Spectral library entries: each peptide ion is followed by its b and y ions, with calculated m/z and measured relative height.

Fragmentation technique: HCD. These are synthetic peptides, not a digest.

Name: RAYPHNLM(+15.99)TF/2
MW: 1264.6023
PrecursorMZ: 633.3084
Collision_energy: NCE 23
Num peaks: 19
166.09 1 y1
228.15 2 b2
267.13 10 y2
370.19 7 b6²⁺
391.21 34 b3
414.17 15 y3
426.73 18 b7²⁺
488.26 3 b4
500.25 100 b8²⁺
527.25 7 y4
550.77 66 b9²⁺
625.32 33 b5
641.30 7 y5
739.36 15 b6
778.36 3 y6
852.45 21 b7
875.41 24 y7
999.48 8 b8
1038.47 2 y8

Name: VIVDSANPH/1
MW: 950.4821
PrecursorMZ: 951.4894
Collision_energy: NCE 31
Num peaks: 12
156.08 41 y1
213.16 21 b2
253.13 100 y2
312.23 6 b3
367.17 18 y3
427.26 7 b4
438.21 7 y4
514.29 7 b5
525.24 19 y5
585.32 11 b6
699.37 12 b7
739.34 6 y7

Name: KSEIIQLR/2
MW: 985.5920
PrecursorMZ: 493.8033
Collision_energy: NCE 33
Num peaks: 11
175.12 11 y1
216.13 5 b2
288.20 4 y2
345.18 3 b3
416.26 10 y3
458.26 2 b4
529.35 26 y4
571.34 2 b5
642.43 24 y5
771.47 38 y6
858.50 100 y7

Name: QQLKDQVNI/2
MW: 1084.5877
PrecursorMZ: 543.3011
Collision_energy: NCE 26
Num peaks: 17
132.10 22 y1
246.14 100 y2
257.12 25 b2
345.21 10 y3
370.21 6 b3
371.20 3 b6²⁺
420.73 8 b7²⁺
473.27 4 y4
477.75 33 b8²⁺
588.30 3 y5
613.33 7 b5
716.39 23 y6
741.39 10 b6
829.48 43 y7
840.46 41 b7
954.50 5 b8
957.54 4 y8

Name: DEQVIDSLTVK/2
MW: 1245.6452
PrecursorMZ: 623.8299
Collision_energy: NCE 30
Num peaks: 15
147.11 9 y1
245.08 45 b2
246.18 7 y2
347.23 13 y3
373.14 80 b3
388.23 6 y7²⁺
460.31 4 y4
472.20 25 b4
501.80 3 y9²⁺
547.34 20 y5
585.29 2 b5
662.37 51 y6
775.46 100 y7
874.52 51 y8
1002.58 14 y9

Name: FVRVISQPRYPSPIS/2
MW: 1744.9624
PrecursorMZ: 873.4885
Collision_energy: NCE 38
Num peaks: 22
247.14 45 b2
316.19 56 y3
403.25 56 b3
500.27 19 y5
502.31 12 b4
542.32 59 b9²⁺
615.40 11 b5
623.86 9 b10²⁺
663.33 15 y6
702.43 21 b6
715.90 12 b12²⁺
750.42 16 y13²⁺
764.43 11 b13²⁺
799.95 9 y14²⁺
819.44 6 y7
820.97 12 b14²⁺
830.49 100 b7
916.49 47 y8
1044.55 11 y9
1131.58 53 y10
1244.66 50 y11
1343.73 40 y12